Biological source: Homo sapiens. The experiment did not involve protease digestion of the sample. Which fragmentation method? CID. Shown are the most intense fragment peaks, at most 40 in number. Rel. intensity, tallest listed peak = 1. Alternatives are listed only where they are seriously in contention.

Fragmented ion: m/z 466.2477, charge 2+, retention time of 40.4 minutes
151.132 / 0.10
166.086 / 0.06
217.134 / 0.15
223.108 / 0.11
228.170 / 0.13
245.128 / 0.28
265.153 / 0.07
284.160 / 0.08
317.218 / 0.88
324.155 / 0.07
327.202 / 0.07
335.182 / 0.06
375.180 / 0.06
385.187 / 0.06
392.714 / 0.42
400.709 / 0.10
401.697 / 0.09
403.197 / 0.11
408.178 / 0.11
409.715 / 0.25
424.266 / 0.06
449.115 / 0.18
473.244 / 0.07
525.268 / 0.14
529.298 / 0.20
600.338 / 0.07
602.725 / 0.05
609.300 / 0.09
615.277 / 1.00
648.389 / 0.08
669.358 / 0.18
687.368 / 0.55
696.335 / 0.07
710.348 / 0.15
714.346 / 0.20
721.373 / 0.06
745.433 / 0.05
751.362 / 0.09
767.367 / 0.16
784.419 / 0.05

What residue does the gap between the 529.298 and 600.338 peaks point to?
Difference 71.040, in line with alanine (A) (residue mass 71.037).

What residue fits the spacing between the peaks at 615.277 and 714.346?
A residue mass of 99.068, that of valine (V), matches the observed gap of 99.069.

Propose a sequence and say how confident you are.
FPSAPDVKA
Certainty: 99%
Alternative assignments: none

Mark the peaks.
317.22 (y3) | 529.30 (y5) | 265.15 (y5(2+)) | 600.34 (y6) | 687.37 (y7) | 784.42 (y8) | 392.71 (y8(2+)) | 245.13 (b2) | 403.20 (b4) | 615.28 (b6) | 714.35 (b7) | 669.36 (y7-18) | 335.18 (y7-18(2+)) | 385.19 (b4-18) | 696.34 (b7-18) | 217.13 (a2) | 228.17 (int. VK)

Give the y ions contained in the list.
y3, y5, y6, y7 and y8.

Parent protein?
Serine-threonine kinase receptor-associated protein (STRAP, Q9Y3F4), residues 342 to 350.